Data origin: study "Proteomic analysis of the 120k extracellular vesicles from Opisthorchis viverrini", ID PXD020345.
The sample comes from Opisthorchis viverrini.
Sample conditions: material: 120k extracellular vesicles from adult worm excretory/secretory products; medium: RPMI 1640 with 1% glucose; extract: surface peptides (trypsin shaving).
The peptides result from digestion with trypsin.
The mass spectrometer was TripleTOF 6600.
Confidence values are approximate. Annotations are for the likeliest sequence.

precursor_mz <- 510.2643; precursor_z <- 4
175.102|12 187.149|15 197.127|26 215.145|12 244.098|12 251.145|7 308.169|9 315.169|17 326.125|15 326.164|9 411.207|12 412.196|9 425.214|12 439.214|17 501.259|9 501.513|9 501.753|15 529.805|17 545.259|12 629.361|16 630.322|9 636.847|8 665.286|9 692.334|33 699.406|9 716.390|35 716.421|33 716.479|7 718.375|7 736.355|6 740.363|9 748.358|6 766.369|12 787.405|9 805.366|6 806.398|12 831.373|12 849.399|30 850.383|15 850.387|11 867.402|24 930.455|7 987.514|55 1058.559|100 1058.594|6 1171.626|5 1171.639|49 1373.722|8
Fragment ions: 629.361 (y5); 987.514 (y9); 1058.559 (y10); 1171.639 (y11); 636.847 (y12^2+); 1373.722 (y13); 326.125 (b3); 439.214 (b4); 766.369 (b7); 867.402 (b8); 748.358 (b7-H2O); 849.399 (b8-H2O); 308.169 (internal GHL)
Top candidate: MGHLPETTLAGDVSTQKPR, 90%
Error: -1.6 ppm
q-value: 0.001
Neutral mass: 2037.028 Da
Order not fixed by the main ion series: M1-H3, P5-E6, G11-S14, T15-R19